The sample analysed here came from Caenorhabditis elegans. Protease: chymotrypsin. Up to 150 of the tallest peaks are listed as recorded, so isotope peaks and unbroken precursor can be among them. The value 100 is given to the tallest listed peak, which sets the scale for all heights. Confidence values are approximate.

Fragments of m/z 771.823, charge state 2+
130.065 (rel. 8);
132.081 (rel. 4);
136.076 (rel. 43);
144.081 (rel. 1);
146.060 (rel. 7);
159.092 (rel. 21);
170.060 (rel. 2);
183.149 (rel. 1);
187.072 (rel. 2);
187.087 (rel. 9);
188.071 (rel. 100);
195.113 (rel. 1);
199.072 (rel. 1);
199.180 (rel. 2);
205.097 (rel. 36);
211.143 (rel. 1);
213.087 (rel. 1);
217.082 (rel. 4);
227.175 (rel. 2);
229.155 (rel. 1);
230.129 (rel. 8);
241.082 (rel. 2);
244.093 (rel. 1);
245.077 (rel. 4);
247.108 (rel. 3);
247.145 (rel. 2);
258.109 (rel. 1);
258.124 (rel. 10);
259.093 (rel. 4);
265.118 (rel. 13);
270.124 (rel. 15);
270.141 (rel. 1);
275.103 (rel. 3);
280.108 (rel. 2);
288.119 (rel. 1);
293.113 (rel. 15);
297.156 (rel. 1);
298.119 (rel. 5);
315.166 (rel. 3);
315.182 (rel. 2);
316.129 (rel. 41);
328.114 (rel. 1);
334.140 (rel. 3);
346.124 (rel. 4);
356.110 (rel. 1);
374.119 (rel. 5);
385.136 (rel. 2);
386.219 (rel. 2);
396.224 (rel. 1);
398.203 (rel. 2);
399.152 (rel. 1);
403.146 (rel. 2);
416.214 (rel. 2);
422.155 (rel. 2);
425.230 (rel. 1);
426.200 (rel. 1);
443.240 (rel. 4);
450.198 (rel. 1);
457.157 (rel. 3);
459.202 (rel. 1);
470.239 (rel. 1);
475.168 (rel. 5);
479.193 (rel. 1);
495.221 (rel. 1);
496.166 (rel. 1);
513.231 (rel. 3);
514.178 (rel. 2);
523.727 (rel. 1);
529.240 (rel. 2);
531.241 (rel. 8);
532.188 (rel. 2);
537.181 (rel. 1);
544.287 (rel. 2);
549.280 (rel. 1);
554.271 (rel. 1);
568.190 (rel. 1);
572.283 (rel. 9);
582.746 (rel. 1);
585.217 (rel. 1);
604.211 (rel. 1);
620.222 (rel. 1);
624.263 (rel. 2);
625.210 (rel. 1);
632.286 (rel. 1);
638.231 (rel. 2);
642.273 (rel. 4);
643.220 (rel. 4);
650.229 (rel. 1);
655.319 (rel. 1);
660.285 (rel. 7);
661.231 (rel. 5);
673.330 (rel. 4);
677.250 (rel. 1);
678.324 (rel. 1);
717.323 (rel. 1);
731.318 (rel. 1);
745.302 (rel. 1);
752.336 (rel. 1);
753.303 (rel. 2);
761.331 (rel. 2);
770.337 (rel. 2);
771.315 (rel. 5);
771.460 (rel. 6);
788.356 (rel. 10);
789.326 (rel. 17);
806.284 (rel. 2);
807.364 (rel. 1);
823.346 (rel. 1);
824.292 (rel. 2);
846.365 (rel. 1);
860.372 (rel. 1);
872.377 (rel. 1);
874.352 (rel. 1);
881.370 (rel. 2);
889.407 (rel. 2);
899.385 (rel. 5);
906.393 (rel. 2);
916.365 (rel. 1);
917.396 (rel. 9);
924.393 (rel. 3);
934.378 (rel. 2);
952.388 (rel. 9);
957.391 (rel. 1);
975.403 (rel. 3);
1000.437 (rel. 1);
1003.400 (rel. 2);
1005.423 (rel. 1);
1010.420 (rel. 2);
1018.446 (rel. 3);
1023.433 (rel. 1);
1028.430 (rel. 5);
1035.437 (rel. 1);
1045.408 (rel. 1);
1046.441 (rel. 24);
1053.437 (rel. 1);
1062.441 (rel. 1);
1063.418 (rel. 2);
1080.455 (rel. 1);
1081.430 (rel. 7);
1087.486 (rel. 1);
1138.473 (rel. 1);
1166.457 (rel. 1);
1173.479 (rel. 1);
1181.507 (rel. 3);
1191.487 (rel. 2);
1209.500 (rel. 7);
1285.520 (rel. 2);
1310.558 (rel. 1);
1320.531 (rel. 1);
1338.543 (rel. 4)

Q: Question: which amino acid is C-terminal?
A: The residue is tryptophan (W).

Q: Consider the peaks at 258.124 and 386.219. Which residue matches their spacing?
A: Gap 128.095: lysine (K), residue mass 128.095.

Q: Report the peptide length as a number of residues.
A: A total of 12 residues.

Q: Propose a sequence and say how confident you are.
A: {"AWKGETDEEYEW": 0.99}

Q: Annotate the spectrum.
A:
mz,ion
136.08,Imm-Y
159.09,Imm-W
187.07,int GE
187.09,y1-H2O
199.07,int TD-H2O
205.10,y1
217.08,int TD
230.13,a2
241.08,int EE-H2O
245.08,int DE
258.12,b2
259.09,int EE
265.12,int EY-CO
275.10,int EY-H2O
288.12,int GET
293.11,int EY
297.16,int KGE-H2O
315.17,int KGE
315.18,int WK
316.13,y2-H2O
328.11,int ETD-H2O
334.14,y2
346.12,int ETD
356.11,int DEE-H2O
374.12,int DEE
386.22,b3
403.15,int GETD
416.21,int KGET
422.16,int EEY
425.23,b4-H2O
443.24,b4
450.20,b8-H2O++
459.20,b8++
475.17,int ETDE
479.19,y3-H2O
523.73,b9++
537.18,int DEEY
544.29,a5
554.27,b5-H2O
572.28,b5
655.32,b6-H2O
673.33,b6
788.36,b7
889.41,a8
899.39,b8-H2O
917.40,b8
1018.45,a9
1028.43,b9-H2O
1046.44,b9
1181.51,a10
1191.49,b10-H2O
1209.50,b10
1285.52,y10
1310.56,a11
1320.53,b11-H2O
1338.54,b11

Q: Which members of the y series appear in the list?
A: y1, y2 and y10.

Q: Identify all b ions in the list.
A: b2, b3, b4, b5, b6, b7, b8, b9, b10 and b11.

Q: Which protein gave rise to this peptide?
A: Adenosylhomocysteinase (ahcy-1, P27604), residues 102 to 113.